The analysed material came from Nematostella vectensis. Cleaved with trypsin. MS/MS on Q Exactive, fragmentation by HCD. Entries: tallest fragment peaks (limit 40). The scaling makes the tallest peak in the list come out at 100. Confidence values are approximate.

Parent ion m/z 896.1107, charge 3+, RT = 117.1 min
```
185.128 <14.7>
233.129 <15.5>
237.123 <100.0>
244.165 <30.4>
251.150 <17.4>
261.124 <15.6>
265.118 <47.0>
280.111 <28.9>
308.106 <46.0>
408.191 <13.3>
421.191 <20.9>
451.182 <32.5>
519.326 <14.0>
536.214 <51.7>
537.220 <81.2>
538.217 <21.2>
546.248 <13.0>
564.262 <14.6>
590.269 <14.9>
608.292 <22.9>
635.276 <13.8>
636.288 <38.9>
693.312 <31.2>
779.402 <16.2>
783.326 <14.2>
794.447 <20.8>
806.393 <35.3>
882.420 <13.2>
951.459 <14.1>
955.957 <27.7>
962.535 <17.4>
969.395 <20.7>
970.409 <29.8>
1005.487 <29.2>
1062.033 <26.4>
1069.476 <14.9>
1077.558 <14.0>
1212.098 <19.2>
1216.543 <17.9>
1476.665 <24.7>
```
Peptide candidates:
1. TYADIIVFNAC(cam)NNLDSGALDKFPK 90%
PTMs: carbamidomethylation on C11
Elemental formula: C120H184N30O38S
Precursor error: -0.2 ppm
Matched intensity: 35%
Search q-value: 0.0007
Source protein: Glutathione transferase (NEMVEDRAFT_v1g162659, A7RTW9)
Residues: 154-177
Protein's organism: Nematostella vectensis
Order not fixed by the main ion series: T1-Y2, A3-D4, N9-L14, S16-D20, K21-F22, P23-K24
Interpreted peaks: 237.123 (a2) | 265.118 (b2) | 451.182 (b4) | 244.165 (y2) | 1005.487 (y18^2) | 955.957 (y17^2) | 1062.033 (y19^2) | 962.535 (y9) | 564.262 (b5) | 1077.558 (y10) | 519.326 (y4) | 882.420 (y16^2)